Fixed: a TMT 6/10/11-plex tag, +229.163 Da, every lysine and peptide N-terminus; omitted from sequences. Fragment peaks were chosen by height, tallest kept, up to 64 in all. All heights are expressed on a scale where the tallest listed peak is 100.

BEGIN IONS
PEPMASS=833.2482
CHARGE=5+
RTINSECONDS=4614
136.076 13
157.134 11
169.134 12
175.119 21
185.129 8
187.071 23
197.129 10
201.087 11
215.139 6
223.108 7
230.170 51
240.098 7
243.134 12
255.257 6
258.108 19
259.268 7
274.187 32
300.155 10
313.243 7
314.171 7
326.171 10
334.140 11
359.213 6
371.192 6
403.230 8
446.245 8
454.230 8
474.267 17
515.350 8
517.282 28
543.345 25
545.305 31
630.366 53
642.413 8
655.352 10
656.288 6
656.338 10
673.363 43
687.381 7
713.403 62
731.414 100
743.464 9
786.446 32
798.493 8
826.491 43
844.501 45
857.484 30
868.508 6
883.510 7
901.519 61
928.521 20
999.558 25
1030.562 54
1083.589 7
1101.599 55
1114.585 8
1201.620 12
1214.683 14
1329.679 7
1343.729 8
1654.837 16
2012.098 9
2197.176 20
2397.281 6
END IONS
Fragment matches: 136.08 (imm. Y), 157.13 (AL-CO internal), 169.13 (PV-CO internal), 175.12 (y1), 185.13 (AL internal), 187.07 (GE internal), 197.13 (PV internal), 201.09 (EA internal), 215.14 (LT internal), 230.17 (tag ion), 240.10 (EQ-H2O internal), 243.13 (LE internal), 258.11 (EQ internal), 274.19 (y2), 300.16 (IGE internal), 314.17 (EAL internal), 326.17 (PVE internal), 359.21 (b1), 371.19 (IGEA internal), 403.23 (y3), 446.25 (b2), 454.23 (PVEQ internal), 474.27 (y4), 517.28 (b3), 543.35 (GQK internal), 545.31 (y5), 630.37 (b4), 642.41 (VGQK internal), 655.35 (y6-H2O), 656.29 (PVEQSD internal), 656.34 (y6-NH3), 673.36 (y6), 713.40 (b5-H2O), 731.41 (b5), 786.45 (y7), 826.49 (b6-H2O), 844.50 (b6), 857.48 (y8), 883.51 (b7-H2O), 901.52 (b7), 928.52 (y9), 999.56 (y10), 1030.56 (b8), 1083.59 (b9-H2O), 1101.60 (b9), 1114.59 (y11), 1201.62 (y12), 1214.68 (b10), 1329.68 (y13), 1343.73 (b11), 1654.84 (y16), 2012.10 (y17), 2197.18 (y19), 2397.28 (y21)
First choice: ESALTIGEALEATSYTVGQKPVEQSDAAAIQAAEVR (0.99)
Modified residues: only the fixed ones | Chemical formula: C174[13C]8H299N45[15N]2O63 | Monoisotopic mass: 4161.1847 Da | Mass error: +4.8 ppm | Intensity explained: 94% | Bonds covered: 28 of 35 | From protein: SMP domain-containing protein (KIW84_065611, A0A9D4WDI4) | Position in protein: 128-163 | Species: Pisum sativum | Observed mass: 4161.205 Da | Order not shown by the fragments: A12-Y15, T16-V17, G18-Q19, P21-E23

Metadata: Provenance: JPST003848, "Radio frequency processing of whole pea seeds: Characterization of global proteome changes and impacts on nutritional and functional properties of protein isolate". The sample was prepared from Lathyrus oleraceus subsp. oleraceus. The sample: material: seed protein isolate. Protease used: trypsin. Acquisition instrument: Q Exactive.